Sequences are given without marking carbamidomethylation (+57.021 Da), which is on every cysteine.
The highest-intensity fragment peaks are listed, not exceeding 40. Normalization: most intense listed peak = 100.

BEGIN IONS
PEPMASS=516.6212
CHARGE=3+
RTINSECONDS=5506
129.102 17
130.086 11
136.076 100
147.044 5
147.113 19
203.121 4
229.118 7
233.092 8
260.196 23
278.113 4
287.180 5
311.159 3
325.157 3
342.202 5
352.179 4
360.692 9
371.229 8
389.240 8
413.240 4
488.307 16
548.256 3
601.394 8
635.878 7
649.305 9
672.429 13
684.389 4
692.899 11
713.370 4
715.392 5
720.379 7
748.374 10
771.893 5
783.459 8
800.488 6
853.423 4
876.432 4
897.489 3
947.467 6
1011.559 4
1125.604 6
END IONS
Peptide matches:
- YNNRTVQAIVELK (high)
Formula: C68H114N20O21; Calculated monoisotopic mass: 1546.8467 Da; Matched intensity: 82%; Observed mass: 1546.842 Da; Specificity: one end was not made by the enzyme; Stretches of unproven order: N3-R4
Interpreted peaks:
136.076 → immonium Y
260.196 → y2
147.113 → y1
129.102 → y1-H2O
488.307 → y4
672.429 → y6
130.086 → y1-NH3
692.899 → y12(2+)
748.374 → b6
649.305 → b5
371.229 → y3-H2O
783.459 → y7-NH3
601.394 → y5
389.240 → y3
229.118 → internal-VE
720.379 → a6
635.878 → y11(2+)
800.488 → y7
947.467 → b8
342.202 → internal-IVE
684.389 → y12-NH3(2+)
413.240 → internal-AIVE
876.432 → b7
278.113 → b2
325.157 → b5(2+)
548.256 → b4

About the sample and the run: Peptides were generated by digestion with trypsin. MS instrument: Orbitrap Exploris 480 | fragmentation: HCD.